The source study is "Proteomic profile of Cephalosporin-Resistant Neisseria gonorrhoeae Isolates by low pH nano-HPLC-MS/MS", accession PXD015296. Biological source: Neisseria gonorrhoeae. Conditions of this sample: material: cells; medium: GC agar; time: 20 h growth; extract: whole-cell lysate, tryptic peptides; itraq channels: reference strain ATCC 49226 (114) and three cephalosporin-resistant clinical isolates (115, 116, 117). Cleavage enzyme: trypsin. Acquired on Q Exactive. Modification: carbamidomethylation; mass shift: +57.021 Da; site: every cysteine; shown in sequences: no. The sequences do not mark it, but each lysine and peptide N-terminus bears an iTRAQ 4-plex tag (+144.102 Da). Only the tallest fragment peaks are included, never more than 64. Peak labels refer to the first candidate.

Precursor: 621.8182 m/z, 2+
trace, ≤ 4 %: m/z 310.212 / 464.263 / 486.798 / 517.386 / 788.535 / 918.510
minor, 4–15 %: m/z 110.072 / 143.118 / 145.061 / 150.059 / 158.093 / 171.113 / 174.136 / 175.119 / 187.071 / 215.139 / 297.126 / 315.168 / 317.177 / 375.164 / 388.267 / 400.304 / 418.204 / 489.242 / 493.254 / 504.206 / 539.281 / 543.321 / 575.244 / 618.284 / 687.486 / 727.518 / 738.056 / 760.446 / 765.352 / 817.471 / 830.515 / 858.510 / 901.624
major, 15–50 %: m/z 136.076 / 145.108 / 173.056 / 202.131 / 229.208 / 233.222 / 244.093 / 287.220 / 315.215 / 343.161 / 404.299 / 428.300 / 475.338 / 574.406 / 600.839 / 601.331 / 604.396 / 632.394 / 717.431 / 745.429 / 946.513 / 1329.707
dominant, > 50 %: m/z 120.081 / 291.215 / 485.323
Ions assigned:
- y1 +M, 150.06
- y2 +F, 297.13
- b1 +G, 202.13
- b2 +L, 315.22
- b3 +I, 428.30
- b4 +G, 485.32
- b5 +F, 632.39
- b6 +Q, 760.45
- b7 +G, 817.47
- b8 +E, 946.51
- a1, 174.14
- a2, 287.22
- a3, 400.30
- a5, 604.40
- imm(F), 120.08
- cleaved tag, 145.11
Putative peptide: GLIGFQGEFM (99%)
Error: -1.4 ppm; Bonds covered: 9 of 9; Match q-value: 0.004; Observed mass: 1241.622 Da; Order not shown by the fragments: none